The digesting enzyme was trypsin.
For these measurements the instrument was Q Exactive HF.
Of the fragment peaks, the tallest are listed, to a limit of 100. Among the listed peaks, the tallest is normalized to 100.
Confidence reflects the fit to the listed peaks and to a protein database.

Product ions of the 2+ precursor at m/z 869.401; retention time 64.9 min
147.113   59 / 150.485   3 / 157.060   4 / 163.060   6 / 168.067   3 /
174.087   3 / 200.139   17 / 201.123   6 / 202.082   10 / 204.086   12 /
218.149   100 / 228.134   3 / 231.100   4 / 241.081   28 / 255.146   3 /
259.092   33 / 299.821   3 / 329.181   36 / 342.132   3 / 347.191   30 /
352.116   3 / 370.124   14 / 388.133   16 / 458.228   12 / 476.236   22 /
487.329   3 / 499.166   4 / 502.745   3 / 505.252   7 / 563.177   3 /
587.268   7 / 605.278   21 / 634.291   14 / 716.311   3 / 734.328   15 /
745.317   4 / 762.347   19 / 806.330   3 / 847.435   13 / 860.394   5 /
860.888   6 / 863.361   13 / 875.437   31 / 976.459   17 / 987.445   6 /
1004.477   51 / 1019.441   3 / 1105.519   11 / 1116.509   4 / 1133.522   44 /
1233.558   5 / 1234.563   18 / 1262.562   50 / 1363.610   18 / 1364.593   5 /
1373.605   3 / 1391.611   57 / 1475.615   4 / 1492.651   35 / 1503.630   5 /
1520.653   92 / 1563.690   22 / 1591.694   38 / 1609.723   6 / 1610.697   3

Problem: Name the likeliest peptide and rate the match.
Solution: NSFREQLEEEEEAK, probability 99%

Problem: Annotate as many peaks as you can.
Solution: [(218.15, "y2"), (1520.65, "b12"), (147.11, "y1"), (1391.61, "b11"), (1004.48, "b8"), (1262.56, "b10"), (1133.52, "b9"), (1591.69, "b13"), (329.18, "y3-H2O"), (1492.65, "a12"), (259.09, "internal-EE"), (875.44, "b7"), (347.19, "y3"), (241.08, "internal-EE-H2O"), (476.24, "y4"), (1563.69, "a13"), (605.28, "y5"), (762.35, "b6"), (1234.56, "a10"), (1363.61, "a11"), (200.14, "y2-H2O"), (976.46, "y8"), (388.13, "internal-EEE"), (734.33, "y6"), (370.12, "internal-EEE-H2O"), (634.29, "b5"), (863.36, "y7"), (458.23, "y4-H2O"), (202.08, "b2"), (505.25, "b4"), (587.27, "y5-H2O"), (201.12, "y2-NH3"), (860.89, "prec-NH3^2"), (987.45, "b8-NH3"), (1233.56, "y10"), (860.39, "prec-H2O^2"), (1503.63, "b12-NH3"), (1116.51, "b9-NH3"), (231.10, "internal-EE-CO"), (745.32, "b6-NH3"), (716.31, "y6-H2O"), (502.75, "b8^2"), (1373.61, "b11-H2O"), (174.09, "a2")]

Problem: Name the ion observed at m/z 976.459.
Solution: That peak, m/z 976.459, is y8: the last 8 residues (LEEEEEAK), charge 1+.

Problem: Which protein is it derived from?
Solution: Myosin-9 (MYH9, P35579), residues 1339 to 1352.

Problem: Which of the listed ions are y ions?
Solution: y1, y2, y3, y4, y5, y6, y7, y8 and y10.

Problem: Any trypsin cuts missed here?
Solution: After R4; 1 in total.